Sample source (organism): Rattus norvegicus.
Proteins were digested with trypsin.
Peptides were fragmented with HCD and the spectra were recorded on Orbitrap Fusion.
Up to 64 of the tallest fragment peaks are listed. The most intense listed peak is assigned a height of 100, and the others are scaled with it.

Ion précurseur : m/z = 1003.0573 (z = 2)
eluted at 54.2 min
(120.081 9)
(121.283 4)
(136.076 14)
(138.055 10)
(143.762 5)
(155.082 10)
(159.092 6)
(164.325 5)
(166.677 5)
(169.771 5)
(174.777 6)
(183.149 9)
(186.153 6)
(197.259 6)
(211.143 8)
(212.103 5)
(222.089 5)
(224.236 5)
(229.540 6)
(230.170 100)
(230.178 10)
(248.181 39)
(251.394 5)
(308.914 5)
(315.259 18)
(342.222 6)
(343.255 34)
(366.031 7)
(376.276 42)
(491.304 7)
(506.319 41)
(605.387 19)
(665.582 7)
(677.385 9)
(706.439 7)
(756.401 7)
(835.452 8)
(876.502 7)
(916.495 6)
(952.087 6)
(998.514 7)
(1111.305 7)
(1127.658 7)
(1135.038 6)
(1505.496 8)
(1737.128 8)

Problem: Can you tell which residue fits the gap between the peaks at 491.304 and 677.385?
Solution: Spacing 186.081 -> tryptophan (W), residue mass 186.079.

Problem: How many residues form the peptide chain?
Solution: The peptide is 13 residues long.

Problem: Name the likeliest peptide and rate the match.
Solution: [TMT6plex]-LYVTTSLYSAWDK[TMT6plex] [very high]

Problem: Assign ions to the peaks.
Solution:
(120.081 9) none
(121.283 4) none
(136.076 14) imm Y
(138.055 10) none
(143.762 5) none
(155.082 10) none
(159.092 6) imm W
(164.325 5) none
(166.677 5) none
(169.771 5) none
(174.777 6) none
(183.149 9) none
(186.153 6) none
(197.259 6) none
(211.143 8) none
(212.103 5) none
(222.089 5) none
(224.236 5) none
(229.540 6) none
(230.170 100) tag ion
(230.178 10) none
(248.181 39) none
(251.394 5) none
(308.914 5) none
(315.259 18) a_1
(342.222 6) none
(343.255 34) b_1
(366.031 7) none
(376.276 42) y_1
(491.304 7) y_2
(506.319 41) b_2
(605.387 19) b_3
(665.582 7) none
(677.385 9) y_3
(706.439 7) b_4
(756.401 7) none
(835.452 8) y_5
(876.502 7) b_6-H2O
(916.495 6) none
(952.087 6) none
(998.514 7) y_6
(1111.305 7) none
(1127.658 7) none
(1135.038 6) none
(1505.496 8) none
(1737.128 8) none